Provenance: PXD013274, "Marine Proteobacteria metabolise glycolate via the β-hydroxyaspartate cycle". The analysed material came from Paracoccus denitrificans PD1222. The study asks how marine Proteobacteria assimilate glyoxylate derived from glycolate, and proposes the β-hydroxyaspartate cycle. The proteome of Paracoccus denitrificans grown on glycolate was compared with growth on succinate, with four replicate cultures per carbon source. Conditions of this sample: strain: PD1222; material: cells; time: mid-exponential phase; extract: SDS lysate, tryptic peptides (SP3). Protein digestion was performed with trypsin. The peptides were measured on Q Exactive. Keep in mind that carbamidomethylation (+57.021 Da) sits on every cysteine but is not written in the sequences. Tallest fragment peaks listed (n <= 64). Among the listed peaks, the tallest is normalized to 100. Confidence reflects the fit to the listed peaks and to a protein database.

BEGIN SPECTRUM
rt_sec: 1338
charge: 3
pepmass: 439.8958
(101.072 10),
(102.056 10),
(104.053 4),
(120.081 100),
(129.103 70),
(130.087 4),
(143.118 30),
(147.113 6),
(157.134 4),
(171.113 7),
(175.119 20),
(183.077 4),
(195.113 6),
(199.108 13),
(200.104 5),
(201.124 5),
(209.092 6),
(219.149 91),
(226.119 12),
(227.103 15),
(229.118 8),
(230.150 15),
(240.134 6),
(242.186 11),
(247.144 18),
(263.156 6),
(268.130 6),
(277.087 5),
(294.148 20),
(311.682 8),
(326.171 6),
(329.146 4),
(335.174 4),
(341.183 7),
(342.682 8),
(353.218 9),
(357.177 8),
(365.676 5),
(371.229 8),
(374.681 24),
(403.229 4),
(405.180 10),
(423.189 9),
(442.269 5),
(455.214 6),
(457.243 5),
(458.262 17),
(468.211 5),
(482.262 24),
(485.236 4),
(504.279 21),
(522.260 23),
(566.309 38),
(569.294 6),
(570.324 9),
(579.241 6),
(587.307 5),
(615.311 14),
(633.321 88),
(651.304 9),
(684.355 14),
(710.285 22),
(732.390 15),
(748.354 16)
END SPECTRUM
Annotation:
y1 +K	147.113
y2 +M[+15.9949]	294.148
y3 +E	423.189
y4 +V	522.260
y5 +E	651.304
y6 +P	748.354
y6²⁺	374.681
b2 +LK	242.186
b3 +E	371.229
b4 +A	442.269
b5 +Q	570.324
y1-H2O	129.103
y1-NH3	130.087
y2-CH4SO	230.150
y3-H2O	405.180
y4-CH4SO	458.262
y5-CH4SO	587.307
y6-CH4SO	684.355
y6-CH4SO²⁺	342.682
y6-H2O²⁺	365.676
b3-H2O	353.218
imm Q	101.072
imm E	102.056
imm M	104.053
Possible peptides:
1) LKEAQPEVEM[+15.9949]K [0.99]
PTMs: oxidation on M10
Molecular formula: C56H96N14O20S
Calculated mass: 1316.6646 Da
Error: +0.7 ppm
Matched intensity: 33%
Cleavages seen: 9 of 10
From protein: Trigger factor (tig, A1B0F4)
Residues: 32-42
Neutral mass: 1316.666 Da